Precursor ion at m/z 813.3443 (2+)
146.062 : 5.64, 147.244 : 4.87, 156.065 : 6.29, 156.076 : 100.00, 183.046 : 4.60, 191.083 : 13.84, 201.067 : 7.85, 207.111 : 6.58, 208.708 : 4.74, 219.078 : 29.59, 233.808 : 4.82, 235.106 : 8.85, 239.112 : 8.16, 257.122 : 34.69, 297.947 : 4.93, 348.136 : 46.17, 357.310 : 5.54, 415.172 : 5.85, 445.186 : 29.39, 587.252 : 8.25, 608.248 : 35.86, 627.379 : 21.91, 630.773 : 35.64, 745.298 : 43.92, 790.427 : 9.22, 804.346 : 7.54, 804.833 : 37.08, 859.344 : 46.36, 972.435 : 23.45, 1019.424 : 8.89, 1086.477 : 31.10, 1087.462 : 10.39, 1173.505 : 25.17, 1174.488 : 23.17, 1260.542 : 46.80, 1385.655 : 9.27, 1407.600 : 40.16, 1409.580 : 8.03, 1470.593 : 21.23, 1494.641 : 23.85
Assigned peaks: 156.076 -> y1, 1260.542 -> y11, 859.344 -> y7, 348.136 -> b3-H2O, 745.298 -> y6, 1407.600 -> y12, 804.833 -> parent-NH3++, 608.248 -> y5, 630.773 -> y11++, 257.122 -> y2, 1086.477 -> y9, 219.078 -> b2, 445.186 -> y4, 1173.505 -> y10, 1494.641 -> y13, 972.435 -> y8, 1470.593 -> b13, 191.083 -> a2, 235.106 -> internal SF, 587.252 -> y10++, 239.112 -> y2-H2O, 201.067 -> b2-H2O, 804.346 -> parent-H2O++, 207.111 -> internal SF-CO, 415.172 -> internal NHY
What it could be:
#1 MSFSSNLNHYGMTH: 0.99
Elemental formula: C69H100N20O22S2 | Calculated mass: 1624.6762 Da | Intensity explained: 84% | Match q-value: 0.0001 | Protein match: Acetyl-CoA carboxylase 1 (ACACA, Q13085) | Observed mass: 1624.674 Da

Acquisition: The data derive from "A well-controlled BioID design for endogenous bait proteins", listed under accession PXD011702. The sample under study is from Homo sapiens. Conditions of this sample: strain: HCT116; material: cells; treatment: doxorubicin and biotin; dose: doxorubicin 1 µM; biotin 50 µM; time: 24 h; medium: McCoy's 5A with dialyzed FBS; extract: streptavidin enrichment of biotinylated proteins. The protease here was trypsin. The peptides were measured on Q Exactive. Processing: isotope clusters collapsed and converted to charge 1; other peaks left as measured.